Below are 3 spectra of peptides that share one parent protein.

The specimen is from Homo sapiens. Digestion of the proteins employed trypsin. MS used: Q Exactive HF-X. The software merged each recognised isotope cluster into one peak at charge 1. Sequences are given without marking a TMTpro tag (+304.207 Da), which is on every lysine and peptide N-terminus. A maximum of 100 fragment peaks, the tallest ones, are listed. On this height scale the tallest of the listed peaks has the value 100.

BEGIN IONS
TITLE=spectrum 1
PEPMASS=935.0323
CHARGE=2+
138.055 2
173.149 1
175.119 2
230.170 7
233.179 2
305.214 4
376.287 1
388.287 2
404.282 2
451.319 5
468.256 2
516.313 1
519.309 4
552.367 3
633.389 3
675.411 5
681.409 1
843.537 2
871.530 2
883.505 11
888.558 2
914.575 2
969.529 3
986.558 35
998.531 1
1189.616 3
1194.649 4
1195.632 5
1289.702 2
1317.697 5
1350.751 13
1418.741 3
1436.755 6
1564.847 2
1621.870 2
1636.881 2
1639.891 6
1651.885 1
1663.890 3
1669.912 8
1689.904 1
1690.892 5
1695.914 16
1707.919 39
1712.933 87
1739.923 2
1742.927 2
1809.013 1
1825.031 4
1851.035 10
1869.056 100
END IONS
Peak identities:
m/z 1869.056: p
m/z 986.558: b6
m/z 1350.751: y9
m/z 883.505: y5
m/z 1317.697: b9
m/z 451.319: y1
m/z 675.411: b3
m/z 519.309: b2
m/z 305.214: tag ion
m/z 1194.649: y8
m/z 552.367: y2
m/z 1418.741: b10
m/z 969.529: b6-NH3
m/z 468.256: int DRPV
m/z 404.282: b1
m/z 1289.702: a9
m/z 843.537: a5
m/z 871.530: b5
m/z 681.409: y3
m/z 998.531: y6
m/z 376.287: a1
Best hit: VDRPVDTTETK
Match probability: 0.99
Runners-up: none

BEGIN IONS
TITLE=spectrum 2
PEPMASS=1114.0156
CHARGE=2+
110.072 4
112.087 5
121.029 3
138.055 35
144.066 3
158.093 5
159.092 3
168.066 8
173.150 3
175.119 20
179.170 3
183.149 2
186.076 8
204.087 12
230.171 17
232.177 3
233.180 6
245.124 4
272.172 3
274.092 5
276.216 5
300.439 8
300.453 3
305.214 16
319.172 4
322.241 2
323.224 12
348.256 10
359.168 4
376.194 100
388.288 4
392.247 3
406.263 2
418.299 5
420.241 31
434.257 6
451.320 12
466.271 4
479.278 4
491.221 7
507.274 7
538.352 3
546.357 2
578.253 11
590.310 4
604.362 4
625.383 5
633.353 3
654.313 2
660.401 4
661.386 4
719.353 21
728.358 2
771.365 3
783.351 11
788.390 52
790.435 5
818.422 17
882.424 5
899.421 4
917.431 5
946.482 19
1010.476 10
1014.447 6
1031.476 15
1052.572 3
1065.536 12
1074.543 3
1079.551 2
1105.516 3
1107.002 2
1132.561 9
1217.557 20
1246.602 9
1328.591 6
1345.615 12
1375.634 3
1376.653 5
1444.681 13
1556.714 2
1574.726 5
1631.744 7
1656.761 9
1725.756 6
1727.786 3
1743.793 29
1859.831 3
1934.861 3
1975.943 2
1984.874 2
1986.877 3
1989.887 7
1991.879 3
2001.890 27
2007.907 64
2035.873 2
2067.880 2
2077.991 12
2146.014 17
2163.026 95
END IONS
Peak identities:
m/z 376.194: y4
m/z 788.390: y8
m/z 420.241: b1
m/z 1743.793: y16-CH4SO
m/z 719.353: b4-CH4SO
m/z 1217.557: y11
m/z 175.119: y1
m/z 946.482: b6-CH4SO
m/z 818.422: b5-CH4SO
m/z 305.214: tag ion
m/z 1031.476: y10
m/z 1444.681: y13
m/z 1345.615: y12
m/z 783.351: b4
m/z 578.253: y6
m/z 1010.476: b6
m/z 1132.561: b7-CH4SO
m/z 1246.602: b8-CH4SO
m/z 1656.761: y15-CH4SO
m/z 507.274: b2
m/z 491.221: y5
m/z 1014.447: y10-NH3
m/z 1328.591: y12-NH3
m/z 112.087: R-NH3 immonium
m/z 158.093: y1-NH3
m/z 917.431: y9
m/z 882.424: b5
m/z 590.310: b3-CH4SO
m/z 319.172: y3
m/z 359.168: y4-NH3
m/z 479.278: a2
m/z 899.421: y9-H2O
m/z 245.124: y2-NH3
m/z 392.247: a1
m/z 159.092: W immonium
m/z 771.365: y8-NH3
m/z 654.313: b3
m/z 2035.873: b16-NH3
Best hit: DSM(+15.99)EVQWNEPISDGGSR
Match probability: 0.99
Runners-up: none

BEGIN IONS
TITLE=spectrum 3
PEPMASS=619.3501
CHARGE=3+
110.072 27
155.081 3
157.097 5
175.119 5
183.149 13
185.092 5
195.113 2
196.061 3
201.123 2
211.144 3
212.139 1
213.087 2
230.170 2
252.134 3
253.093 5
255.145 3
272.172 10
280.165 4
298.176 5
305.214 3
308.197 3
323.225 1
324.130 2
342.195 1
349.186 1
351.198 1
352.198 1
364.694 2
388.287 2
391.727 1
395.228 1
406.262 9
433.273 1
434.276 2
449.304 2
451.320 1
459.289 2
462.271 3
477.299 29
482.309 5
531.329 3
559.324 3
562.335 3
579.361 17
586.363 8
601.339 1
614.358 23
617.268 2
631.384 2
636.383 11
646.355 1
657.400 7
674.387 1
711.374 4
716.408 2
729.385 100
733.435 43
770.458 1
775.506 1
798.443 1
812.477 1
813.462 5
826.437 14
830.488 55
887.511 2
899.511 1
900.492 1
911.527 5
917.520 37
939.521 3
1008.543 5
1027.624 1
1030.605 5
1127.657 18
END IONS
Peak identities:
m/z 729.385: b4
m/z 830.488: y8
m/z 733.435: y7
m/z 917.520: y9
m/z 477.299: b2
m/z 110.072: H immonium
m/z 614.358: b3
m/z 1127.657: y11
m/z 579.361: y5
m/z 826.437: b5
m/z 183.149: int PI-CO
m/z 636.383: y6
m/z 272.172: y2
m/z 406.262: b1
m/z 586.363: a3
m/z 813.462: y8-NH3
m/z 482.309: y4
m/z 185.092: int SP
m/z 253.093: int HD
m/z 298.176: int PIS
m/z 1008.543: b7-H2O
m/z 1030.605: y10
m/z 911.527: a6
m/z 175.119: y1
m/z 157.097: int SP-CO
m/z 280.165: int PIS-H2O
m/z 711.374: b4-H2O
m/z 462.271: int PGPPI
m/z 559.324: int PPGPPI
m/z 211.144: int PI
m/z 252.134: int PPG
m/z 939.521: b6
m/z 255.145: y2-NH3
m/z 155.081: int PG
m/z 562.335: y5-NH3
m/z 308.197: int PPI
m/z 305.214: tag ion
m/z 449.304: a2
m/z 459.289: b2-H2O
m/z 213.087: int DP
m/z 716.408: y7-NH3
m/z 201.123: int IS
m/z 324.130: int AHD
m/z 195.113: int PP
m/z 899.511: y9-H2O
m/z 900.492: y9-NH3
m/z 349.186: int PPGP
m/z 798.443: a5
m/z 395.228: int PISP
Best hit: TAHDPISPPGPPIPR
Match probability: 0.99
Runners-up: none

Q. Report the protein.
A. Titin (TTN, Q8WZ42).